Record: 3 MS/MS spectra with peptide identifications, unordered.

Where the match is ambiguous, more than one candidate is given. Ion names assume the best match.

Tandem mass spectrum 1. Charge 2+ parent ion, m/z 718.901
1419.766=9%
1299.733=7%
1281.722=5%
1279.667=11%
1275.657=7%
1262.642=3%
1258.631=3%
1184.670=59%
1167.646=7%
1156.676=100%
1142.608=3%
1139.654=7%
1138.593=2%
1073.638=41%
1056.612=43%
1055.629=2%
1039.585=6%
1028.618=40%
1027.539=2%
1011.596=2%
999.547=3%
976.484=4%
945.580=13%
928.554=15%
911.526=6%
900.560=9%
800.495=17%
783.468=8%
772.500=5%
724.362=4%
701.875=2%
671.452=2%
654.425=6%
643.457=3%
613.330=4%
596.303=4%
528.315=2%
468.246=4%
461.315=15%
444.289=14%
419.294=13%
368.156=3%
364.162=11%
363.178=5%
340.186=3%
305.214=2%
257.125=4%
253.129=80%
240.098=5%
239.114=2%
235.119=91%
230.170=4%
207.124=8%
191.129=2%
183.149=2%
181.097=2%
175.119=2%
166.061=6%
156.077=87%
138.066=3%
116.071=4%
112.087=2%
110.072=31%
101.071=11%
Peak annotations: {"156.077": "y1 +H", "253.129": "y2 +P", "976.484": "y8", "461.315": "b1 +(tmtpro)-R", "671.452": "b3 +PL", "800.495": "b4 +E", "928.554": "b5 +Q", "1056.612": "b6 +Q", "1184.670": "b7 +Q", "1281.722": "b8 +P", "138.066": "y1-H2O", "235.119": "y2-H2O", "363.178": "y3-H2O", "364.162": "y3-NH3", "654.425": "b3-NH3", "783.468": "b4-NH3", "911.526": "b5-NH3", "1039.585": "b6-NH3", "1167.646": "b7-NH3", "643.457": "a3", "772.500": "a4", "900.560": "a5", "1028.618": "a6", "1156.676": "a7", "257.125": "internal-QQ", "340.186": "internal-PLE", "468.246": "internal-PLEQ", "596.303": "internal-PLEQQ", "724.362": "internal-PLEQQQ", "101.071": "immonium Q", "110.072": "immonium H", "112.087": "immonium R-NH3", "305.214": "cleaved tag"}
Likeliest peptide: (tmtpro)-RPLEQQQPH
ID confidence: 0.99

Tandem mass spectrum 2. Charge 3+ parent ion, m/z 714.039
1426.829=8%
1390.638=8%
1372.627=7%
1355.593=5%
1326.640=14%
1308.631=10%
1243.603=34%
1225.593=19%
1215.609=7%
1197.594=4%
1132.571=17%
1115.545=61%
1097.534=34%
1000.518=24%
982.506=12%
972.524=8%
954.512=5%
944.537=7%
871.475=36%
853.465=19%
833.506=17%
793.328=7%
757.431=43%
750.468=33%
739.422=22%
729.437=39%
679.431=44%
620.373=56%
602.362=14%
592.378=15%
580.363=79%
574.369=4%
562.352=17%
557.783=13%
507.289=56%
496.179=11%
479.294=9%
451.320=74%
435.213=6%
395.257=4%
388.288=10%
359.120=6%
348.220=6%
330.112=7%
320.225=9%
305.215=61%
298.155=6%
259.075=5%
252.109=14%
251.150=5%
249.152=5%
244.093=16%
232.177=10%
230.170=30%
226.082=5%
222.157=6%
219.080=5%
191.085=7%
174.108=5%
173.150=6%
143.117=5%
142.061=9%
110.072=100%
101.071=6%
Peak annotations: {"451.320": "y1 +K(tmtpro)", "580.363": "y2 +E", "679.431": "y3 +V", "750.468": "y4 +A", "507.289": "b1 +(tmtpro)-W(ox)", "620.373": "b2 +L", "757.431": "b3 +H", "871.475": "b4 +N", "1000.518": "b5 +E", "1115.545": "b6 +D", "1243.603": "b7 +Q", "1390.638": "b8 +M(ox)", "562.352": "y2-H2O", "833.506": "y5-CH4SO", "602.362": "b2-H2O", "739.422": "b3-H2O", "853.465": "b4-H2O", "982.506": "b5-H2O", "1097.534": "b6-H2O", "1225.593": "b7-H2O", "1326.640": "b8-CH4SO", "1372.627": "b8-H2O", "479.294": "a1", "592.378": "a2", "729.437": "a3", "972.524": "a5", "1215.609": "a7", "191.085": "internal-M(ox)A-CO", "219.080": "internal-M(ox)A", "226.082": "internal-NE-H2O", "244.093": "internal-NE", "251.150": "internal-LH", "252.109": "internal-HN", "359.120": "internal-NED", "496.179": "internal-HNED", "101.071": "immonium Q", "110.072": "immonium H", "305.215": "cleaved tag"}
Likeliest peptide: (tmtpro)-W(ox)LHNEDQM(ox)AVEK(tmtpro)
ID confidence: 0.90

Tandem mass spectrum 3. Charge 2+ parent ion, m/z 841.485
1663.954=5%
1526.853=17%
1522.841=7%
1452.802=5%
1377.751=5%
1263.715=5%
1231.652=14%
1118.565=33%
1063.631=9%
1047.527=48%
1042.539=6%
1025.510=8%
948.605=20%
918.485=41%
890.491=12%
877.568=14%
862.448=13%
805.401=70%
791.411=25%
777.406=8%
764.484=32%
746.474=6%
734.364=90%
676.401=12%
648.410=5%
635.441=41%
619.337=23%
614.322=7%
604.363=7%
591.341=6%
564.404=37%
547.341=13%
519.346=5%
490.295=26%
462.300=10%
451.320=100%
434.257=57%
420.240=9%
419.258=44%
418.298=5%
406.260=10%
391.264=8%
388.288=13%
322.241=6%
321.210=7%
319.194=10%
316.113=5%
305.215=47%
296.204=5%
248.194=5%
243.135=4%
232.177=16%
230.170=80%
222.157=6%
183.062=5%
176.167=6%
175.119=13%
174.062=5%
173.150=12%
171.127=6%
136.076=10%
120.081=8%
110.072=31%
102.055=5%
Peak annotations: {"451.320": "y1 +K(tmtpro)", "564.404": "y2 +L", "635.441": "y3 +A", "764.484": "y4 +E", "877.568": "y5 +I", "948.605": "y6 +A", "1063.631": "y7 +N(deam)", "1263.715": "y9 +AE", "419.258": "b1 +(tmtpro)-N", "490.295": "b2 +A", "619.337": "b3 +E", "734.364": "b4 +N(deam)", "805.401": "b5 +A", "918.485": "b6 +I", "1047.527": "b7 +E", "1118.565": "b8 +A", "1231.652": "b9 +L", "746.474": "y4-H2O", "391.264": "a1", "462.300": "a2", "591.341": "a3", "777.406": "a5", "890.491": "a6", "243.135": "internal-IE", "316.113": "internal-AEN(deam)", "102.055": "immonium E", "305.215": "cleaved tag"}
Likeliest peptide: (tmtpro)-NAEN(deam)AIEALK(tmtpro)
ID confidence: 0.99

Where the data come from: Species sampled: Homo sapiens. The sample: strain: HepaRG. Digestion was done with trypsin.